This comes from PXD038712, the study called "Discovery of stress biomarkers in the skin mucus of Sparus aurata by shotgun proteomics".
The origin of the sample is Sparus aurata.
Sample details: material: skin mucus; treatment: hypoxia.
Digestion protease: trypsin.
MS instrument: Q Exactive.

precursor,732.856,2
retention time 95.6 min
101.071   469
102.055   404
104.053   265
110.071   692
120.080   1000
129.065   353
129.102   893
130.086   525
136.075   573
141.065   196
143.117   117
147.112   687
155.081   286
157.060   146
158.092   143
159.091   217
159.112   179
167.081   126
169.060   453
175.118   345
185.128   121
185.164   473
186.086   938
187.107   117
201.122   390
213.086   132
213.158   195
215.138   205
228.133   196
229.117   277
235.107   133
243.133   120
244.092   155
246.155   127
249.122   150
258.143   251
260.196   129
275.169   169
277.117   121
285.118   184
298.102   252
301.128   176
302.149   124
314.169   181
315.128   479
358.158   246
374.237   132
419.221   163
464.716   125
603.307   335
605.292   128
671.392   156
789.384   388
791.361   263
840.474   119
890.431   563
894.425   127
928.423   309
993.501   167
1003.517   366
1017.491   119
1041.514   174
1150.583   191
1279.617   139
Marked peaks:
| m/z | ion |
|---|---|
| 147.11 | y1 |
| 275.17 | y2 |
| 374.24 | y3 |
| 603.31 | y5 |
| 789.38 | y6 |
| 890.43 | y7 |
| 1003.52 | y8 |
| 1150.58 | y9 |
| 1279.62 | y10 |
| 186.09 | b2 |
| 315.13 | b3 |
| 129.10 | y1-H2O |
| 130.09 | y1-NH3 |
| 258.14 | y2-NH3 |
| 169.06 | b2-NH3 |
| 298.10 | b3-NH3 |
| 158.09 | a2 |
| 101.07 | imm. Q |
| 102.06 | imm. E |
| 120.08 | imm. F |
| 159.09 | imm. W |
Putative peptide: GQEFLTWNDVQK - 0.99
Mods: none | Chemical formula: C66H97N17O21 | Backbone bonds with an ion: 9 of 11 | Neutral mass: 1463.697 Da